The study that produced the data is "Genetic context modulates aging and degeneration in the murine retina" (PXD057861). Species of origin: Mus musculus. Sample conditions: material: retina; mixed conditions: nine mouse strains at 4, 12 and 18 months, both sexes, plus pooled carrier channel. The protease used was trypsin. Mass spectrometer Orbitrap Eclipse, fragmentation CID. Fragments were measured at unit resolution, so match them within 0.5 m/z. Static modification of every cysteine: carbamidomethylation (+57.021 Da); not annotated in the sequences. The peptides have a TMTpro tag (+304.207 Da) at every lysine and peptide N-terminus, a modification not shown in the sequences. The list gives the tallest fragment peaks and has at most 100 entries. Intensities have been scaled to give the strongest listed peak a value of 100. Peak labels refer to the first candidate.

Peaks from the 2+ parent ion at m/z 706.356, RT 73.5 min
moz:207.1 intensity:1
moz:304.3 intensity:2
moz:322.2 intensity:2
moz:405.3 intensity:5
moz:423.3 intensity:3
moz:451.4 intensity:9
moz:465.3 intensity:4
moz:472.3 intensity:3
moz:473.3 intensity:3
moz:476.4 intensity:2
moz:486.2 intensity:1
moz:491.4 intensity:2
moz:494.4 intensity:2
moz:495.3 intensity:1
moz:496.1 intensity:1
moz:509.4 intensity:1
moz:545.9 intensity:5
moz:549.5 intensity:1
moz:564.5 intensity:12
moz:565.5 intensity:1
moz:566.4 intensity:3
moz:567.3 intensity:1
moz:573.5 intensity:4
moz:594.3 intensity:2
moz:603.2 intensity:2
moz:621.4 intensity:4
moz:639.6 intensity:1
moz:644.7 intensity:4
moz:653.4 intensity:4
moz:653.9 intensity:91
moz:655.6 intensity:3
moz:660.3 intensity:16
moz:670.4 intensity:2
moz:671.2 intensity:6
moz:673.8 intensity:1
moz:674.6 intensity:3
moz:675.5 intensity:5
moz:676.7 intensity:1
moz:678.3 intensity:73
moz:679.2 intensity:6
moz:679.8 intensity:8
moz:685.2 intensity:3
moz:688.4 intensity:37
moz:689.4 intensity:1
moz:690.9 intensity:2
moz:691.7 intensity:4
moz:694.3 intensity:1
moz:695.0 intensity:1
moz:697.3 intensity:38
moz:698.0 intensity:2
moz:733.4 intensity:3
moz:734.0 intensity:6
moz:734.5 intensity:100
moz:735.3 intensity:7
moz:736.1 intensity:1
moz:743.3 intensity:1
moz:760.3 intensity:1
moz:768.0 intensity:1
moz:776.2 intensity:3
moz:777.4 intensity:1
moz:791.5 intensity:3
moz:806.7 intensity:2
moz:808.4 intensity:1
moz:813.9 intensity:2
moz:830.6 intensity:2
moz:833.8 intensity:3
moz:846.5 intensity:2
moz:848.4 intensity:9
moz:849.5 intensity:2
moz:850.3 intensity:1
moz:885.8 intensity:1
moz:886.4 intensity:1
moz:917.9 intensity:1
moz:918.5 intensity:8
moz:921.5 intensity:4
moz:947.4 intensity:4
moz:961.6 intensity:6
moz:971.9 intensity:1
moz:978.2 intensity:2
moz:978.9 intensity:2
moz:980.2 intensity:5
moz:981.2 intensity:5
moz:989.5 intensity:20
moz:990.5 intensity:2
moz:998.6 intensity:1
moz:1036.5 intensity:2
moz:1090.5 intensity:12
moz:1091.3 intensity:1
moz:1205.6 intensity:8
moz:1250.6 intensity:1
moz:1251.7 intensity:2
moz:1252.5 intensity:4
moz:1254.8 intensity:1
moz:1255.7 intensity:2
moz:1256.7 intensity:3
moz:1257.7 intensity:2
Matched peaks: 423.3 [y4]; 678.3 [y7]; 791.5 [y8]; 848.4 [y9]; 947.4 [y10]; 465.3 [b1]; 621.4 [b3]; 734.5 [b4]; 918.5 [b6]; 989.5 [b7]; 1090.5 [b8]; 1205.6 [b9]; 660.3 [y7-H2O]; 961.6 [a7]; 697.3 [precursor-H2O(2+)]; 679.2 [y7+i]; 735.3 [b4+i]; 849.5 [y9+i]; 990.5 [b7+i]
Potential peptides:
* CVGLPSATDTS (secure, 99%)
Elemental formula: C52[13C]7H99N13[15N]2O22S | Calculated monoisotopic mass: 1410.6985 Da | Matched intensity: 50% | Cleavages seen: 8 of 10 | From protein: Thioredoxin-related transmembrane protein 1 (Tmx1, Q8VBT0) | Location: 268-278 | Taxon: Mus musculus | Stretches of unproven order: P5-S6, T10-S11